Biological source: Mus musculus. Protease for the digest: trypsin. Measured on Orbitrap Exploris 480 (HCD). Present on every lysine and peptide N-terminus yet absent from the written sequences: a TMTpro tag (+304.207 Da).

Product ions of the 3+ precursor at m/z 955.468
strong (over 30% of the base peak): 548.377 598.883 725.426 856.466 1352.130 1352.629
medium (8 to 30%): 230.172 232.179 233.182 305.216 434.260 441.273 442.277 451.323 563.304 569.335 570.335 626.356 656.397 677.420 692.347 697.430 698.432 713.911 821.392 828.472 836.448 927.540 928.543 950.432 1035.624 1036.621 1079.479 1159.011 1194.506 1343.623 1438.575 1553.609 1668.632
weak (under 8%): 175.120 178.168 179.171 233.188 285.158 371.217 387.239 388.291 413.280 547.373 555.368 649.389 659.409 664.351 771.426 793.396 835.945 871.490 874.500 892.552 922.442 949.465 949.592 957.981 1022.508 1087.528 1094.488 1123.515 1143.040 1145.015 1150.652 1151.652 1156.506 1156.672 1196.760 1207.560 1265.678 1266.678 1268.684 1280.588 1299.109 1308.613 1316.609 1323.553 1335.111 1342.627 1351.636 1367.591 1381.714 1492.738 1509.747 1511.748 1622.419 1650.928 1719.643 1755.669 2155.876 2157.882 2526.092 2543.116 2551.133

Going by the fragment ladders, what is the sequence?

Precursor record: m/z 955.468 | charge 3+ | neutral mass 2863.382 Da.

The y series goes from the C-terminus, and its starting value is water plus a proton (19.018):
y1 451.323: +432.305 = K(+304.21)
y2 548.377: +97.054 = P
y3 677.420: +129.043 = E
y5 1196.760: +519.340 = a gap (could be K(+304.21) + S, in either order)
Subtract the last y ion from the whole peptide (MH+): 1667.63 = a gap, not read here

The b-ion series, read from the N-terminus, with a start of 1.007 (one proton):
b1 434.260: +433.253 = E with the terminal +304.21
b2 563.304: +129.044 = E
b3 692.347: +129.043 = E
b4 821.392: +129.045 = E
b5 950.432: +129.040 = E
b6 1079.479: +129.047 = E
b7 1194.506: +115.027 = D
b8 1323.553: +129.047 = E
b9 1438.575: +115.022 = D
b10 1553.609: +115.034 = D
b11 1668.632: +115.023 = D
b12 1755.669: +87.037 = S

Across the two ladders, b 1755.669 to the complement of y 677.420: 432.31 = K(+304.21)

Spectrum assigned to EEEEEEDEDDDSKEPK (calc. 2863.355 Da).

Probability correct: 99%
Fragment ions: y2 at 548.377, y5++ at 598.883, b7 at 1194.506, b14++ at 1159.011, y6++ at 656.397, b11 at 1668.632, b2 at 563.304, tag ion at 305.216, y7++ at 713.911, b4 at 821.392, b1 at 434.260, b5 at 950.432, b9 at 1438.575, b3 at 692.347, y3 at 677.420, b6 at 1079.479, y1 at 451.323, y9++ iso1 at 836.448, b10 at 1553.609, y3-H2O at 659.409, b8 at 1323.553, y5 at 1196.760, internal SKE at 649.389, y9++ at 835.945, precursor-H2O+++ at 949.465, y8++ at 771.426, y11++ at 957.981, b13++ at 1094.488, y4++ at 555.368, y14-NH3++ at 1143.040, a5 at 922.442, a4 at 793.396, a3 at 664.351, b12 at 1755.669, y12++ at 1022.508, y15-NH3++ at 1207.560